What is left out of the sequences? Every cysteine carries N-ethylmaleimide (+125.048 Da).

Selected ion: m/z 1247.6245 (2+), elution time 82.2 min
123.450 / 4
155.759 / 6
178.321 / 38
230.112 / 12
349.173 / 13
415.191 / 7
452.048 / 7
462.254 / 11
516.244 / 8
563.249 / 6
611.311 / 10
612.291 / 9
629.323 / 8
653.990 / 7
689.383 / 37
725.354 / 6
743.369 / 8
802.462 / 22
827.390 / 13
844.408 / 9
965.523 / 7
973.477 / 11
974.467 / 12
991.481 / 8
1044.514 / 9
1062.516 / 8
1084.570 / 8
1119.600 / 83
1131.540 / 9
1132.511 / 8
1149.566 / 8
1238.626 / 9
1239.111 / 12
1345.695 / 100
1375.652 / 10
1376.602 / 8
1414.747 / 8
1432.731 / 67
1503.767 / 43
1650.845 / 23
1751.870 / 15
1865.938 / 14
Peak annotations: 349.173: y3 +SDK; 462.254: y4 +L; 689.383: y7 +GGL; 802.462: y8 +I; 965.523: y9 +Y; 1119.600: y11 +PG; 1345.695: y13 +PE; 1432.731: y14 +S; 1503.767: y15 +A; 1650.845: y16 +F; 1751.870: y17 +T; 1865.938: y18 +N; 230.112: b2 +TQ; 415.191: b4 +AN; 516.244: b5 +T; 629.323: b6 +L; 743.369: b7 +N; 844.408: b8 +T; 991.481: b9 +F; 1062.516: b10 +A; 1149.566: b11 +S; 1375.652: b13 +PE; 1414.747: y14-H2O; 611.311: b6-H2O; 612.291: b6-NH3; 725.354: b7-H2O; 827.390: b8-NH3; 973.477: b9-H2O; 974.467: b9-NH3; 1044.514: b10-H2O; 1131.540: b11-H2O; 1132.511: b11-NH3; 1238.626: precursor-H2O²⁺; 1239.111: precursor-NH3²⁺
Assignment: TQANTLNTFASPEPGYIGGLLSDK, 99%
Modifications: none; Formula: C110H172N28O38; Theoretical neutral mass: 2493.2387 Da; Precursor error: -1.7 ppm; Matched intensity: 88%; Bonds covered: 15 of 23; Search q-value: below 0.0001; Precursor neutral mass: 2493.234 Da; Order taken from the database: T1-Q2, A3-N4, P12-E13, P14-G15, G18-L20, S22-K24

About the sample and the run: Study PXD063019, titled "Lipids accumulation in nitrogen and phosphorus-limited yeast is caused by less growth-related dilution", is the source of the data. The study covers Yarrowia lipolytica and Rhodotorula toruloides. Digestion of the proteins employed trypsin. Fragmentation: HCD.